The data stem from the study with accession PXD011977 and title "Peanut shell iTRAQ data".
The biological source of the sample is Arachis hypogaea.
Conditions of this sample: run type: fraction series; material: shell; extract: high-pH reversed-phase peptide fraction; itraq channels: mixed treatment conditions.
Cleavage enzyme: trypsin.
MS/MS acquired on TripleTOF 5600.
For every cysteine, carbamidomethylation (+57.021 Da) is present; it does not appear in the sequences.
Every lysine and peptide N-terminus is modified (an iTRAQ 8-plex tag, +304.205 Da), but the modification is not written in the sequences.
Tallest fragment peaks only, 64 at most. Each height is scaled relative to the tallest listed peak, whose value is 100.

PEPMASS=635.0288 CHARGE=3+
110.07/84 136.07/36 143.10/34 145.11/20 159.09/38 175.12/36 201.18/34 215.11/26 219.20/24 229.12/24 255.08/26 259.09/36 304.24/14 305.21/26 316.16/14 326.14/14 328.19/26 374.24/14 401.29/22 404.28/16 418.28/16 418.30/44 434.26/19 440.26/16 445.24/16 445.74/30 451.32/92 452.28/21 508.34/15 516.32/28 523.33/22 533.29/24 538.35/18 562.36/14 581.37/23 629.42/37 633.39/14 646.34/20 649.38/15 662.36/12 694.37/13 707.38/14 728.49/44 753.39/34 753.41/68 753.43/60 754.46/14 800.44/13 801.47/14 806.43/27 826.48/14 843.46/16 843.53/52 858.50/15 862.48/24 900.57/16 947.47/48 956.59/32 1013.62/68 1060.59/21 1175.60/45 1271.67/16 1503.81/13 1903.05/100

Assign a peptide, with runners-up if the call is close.
LYGDHGLDVIDILR (prob. 99%)

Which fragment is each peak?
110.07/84 [Imm-H] 136.07/36 [Imm-Y] 143.10/34 [none] 145.11/20 [none] 159.09/38 [none] 175.12/36 [y1] 201.18/34 [none] 215.11/26 [none] 219.20/24 [none] 229.12/24 [none] 255.08/26 [none] 259.09/36 [none] 304.24/14 [none] 305.21/26 [none] 316.16/14 [none] 326.14/14 [none] 328.19/26 [LDV internal] 374.24/14 [none] 401.29/22 [y3] 404.28/16 [none] 418.28/16 [none] 418.30/44 [b1] 434.26/19 [none] 440.26/16 [none] 445.24/16 [none] 445.74/30 [b5++] 451.32/92 [none] 452.28/21 [none] 508.34/15 [none] 516.32/28 [y4] 523.33/22 [none] 533.29/24 [none] 538.35/18 [none] 562.36/14 [none] 581.37/23 [b2] 629.42/37 [none] 633.39/14 [none] 646.34/20 [none] 649.38/15 [none] 662.36/12 [none] 694.37/13 [b10++] 707.38/14 [none] 728.49/44 [none] 753.39/34 [none] 753.41/68 [b4] 753.43/60 [none] 754.46/14 [none] 800.44/13 [none] 801.47/14 [none] 806.43/27 [none] 826.48/14 [y7-NH3] 843.46/16 [none] 843.53/52 [none] 858.50/15 [none] 862.48/24 [none] 900.57/16 [none] 947.47/48 [b6] 956.59/32 [y8] 1013.62/68 [y9] 1060.59/21 [b7] 1175.60/45 [b8] 1271.67/16 [none] 1503.81/13 [none] 1903.05/100 [none]

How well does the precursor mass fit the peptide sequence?
+6.7 ppm, based on a calculated m/z of 635.0245.

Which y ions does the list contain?
y1, y3, y4, y8 and y9.

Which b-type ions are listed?
b1, b2, b4, b5, b6, b7, b8 and b10.